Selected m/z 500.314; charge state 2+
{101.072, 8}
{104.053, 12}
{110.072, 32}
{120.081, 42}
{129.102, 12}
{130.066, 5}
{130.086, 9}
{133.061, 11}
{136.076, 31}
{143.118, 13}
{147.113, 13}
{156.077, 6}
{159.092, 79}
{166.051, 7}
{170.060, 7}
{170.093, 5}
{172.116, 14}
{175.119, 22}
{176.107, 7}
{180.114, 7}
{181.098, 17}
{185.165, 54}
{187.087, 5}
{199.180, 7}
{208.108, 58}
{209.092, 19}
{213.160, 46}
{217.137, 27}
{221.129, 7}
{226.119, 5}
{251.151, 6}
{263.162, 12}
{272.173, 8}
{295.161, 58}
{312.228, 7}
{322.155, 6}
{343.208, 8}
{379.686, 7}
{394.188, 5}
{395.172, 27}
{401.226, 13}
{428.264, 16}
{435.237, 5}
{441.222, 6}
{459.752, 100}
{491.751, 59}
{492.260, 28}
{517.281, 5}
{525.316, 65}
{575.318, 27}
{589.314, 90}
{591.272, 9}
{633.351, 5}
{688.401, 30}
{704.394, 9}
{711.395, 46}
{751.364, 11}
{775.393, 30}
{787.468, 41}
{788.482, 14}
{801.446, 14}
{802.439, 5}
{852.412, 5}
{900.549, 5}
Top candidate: VLVLSQNVK
Match confidence: confident, 99%
Molecular formula: C45H82N12O13
Theoretical neutral mass: 998.6124 Da
Cleavages seen: 5 of 8
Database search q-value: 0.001
Protein match: T-complex protein 1 subunit gamma (CCT3, A0A8V1ACX6)
Location: 7-15
Precursor neutral mass: 998.613 Da
Termini: one end was not made by the enzyme
Stretches of unproven order: S5-V8
Matched peaks: imm(Q) at 101.072; y1-H2O at 129.102; y1-NH3 at 130.086; y1 at 147.113; a2 at 185.165; b2 at 213.160; b3 at 312.228; y5 at 575.318; y6 at 688.401; y7 at 787.468; y8 at 900.549

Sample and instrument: Recorded for this sample: organism: Gallus gallus; fraction: high-pH fraction 7. Protein cleavage by trypsin. The instrument in this experiment was Q Exactive; ions were fragmented by HCD.